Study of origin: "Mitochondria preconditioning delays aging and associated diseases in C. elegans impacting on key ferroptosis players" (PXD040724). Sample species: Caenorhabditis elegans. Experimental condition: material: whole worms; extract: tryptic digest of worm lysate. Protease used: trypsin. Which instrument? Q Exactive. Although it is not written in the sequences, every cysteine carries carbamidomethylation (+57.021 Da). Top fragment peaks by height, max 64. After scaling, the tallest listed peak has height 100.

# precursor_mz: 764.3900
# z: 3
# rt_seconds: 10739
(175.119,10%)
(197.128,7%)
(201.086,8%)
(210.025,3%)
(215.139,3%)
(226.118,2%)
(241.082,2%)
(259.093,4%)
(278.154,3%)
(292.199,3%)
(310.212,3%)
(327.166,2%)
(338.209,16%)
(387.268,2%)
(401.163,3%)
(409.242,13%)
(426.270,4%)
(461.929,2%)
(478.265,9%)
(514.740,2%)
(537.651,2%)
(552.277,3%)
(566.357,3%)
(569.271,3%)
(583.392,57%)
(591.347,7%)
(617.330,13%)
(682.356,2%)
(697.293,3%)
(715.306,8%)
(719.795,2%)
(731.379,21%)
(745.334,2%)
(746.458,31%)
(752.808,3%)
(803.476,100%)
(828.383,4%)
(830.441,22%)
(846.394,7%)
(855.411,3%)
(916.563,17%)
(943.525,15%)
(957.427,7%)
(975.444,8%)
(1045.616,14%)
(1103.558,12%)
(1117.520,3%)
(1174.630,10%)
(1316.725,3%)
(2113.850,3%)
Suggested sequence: AATTMEGAIEAAEELGYPVLVR
Probability: 0.90
Elemental formula: C100H163N25O34S; Calculated mass: 2290.1515 Da; Intensity explained: 65%
Fragment matches: 175.119 = y1 +R, 387.268 = y3 +LV, 583.392 = y5 +PV, 292.199 = y5++, 746.458 = y6 +Y, 803.476 = y7 +G, 916.563 = y8 +L, 1045.616 = y9 +E, 1174.630 = y10 +E, 1316.725 = y12 +AA, 846.394 = b9, 975.444 = b10 +E, 1117.520 = b12 +AA, 566.357 = y5-NH3, 226.118 = b3-H2O, 327.166 = b4-H2O, 715.306 = b8-H2O, 828.383 = b9-H2O, 957.427 = b10-H2O, 197.128 = internal-PV, 201.086 = internal-EA, 241.082 = internal-EE-H2O, 259.093 = internal-EE, 310.212 = internal-PVL, 401.163 = internal-EAAE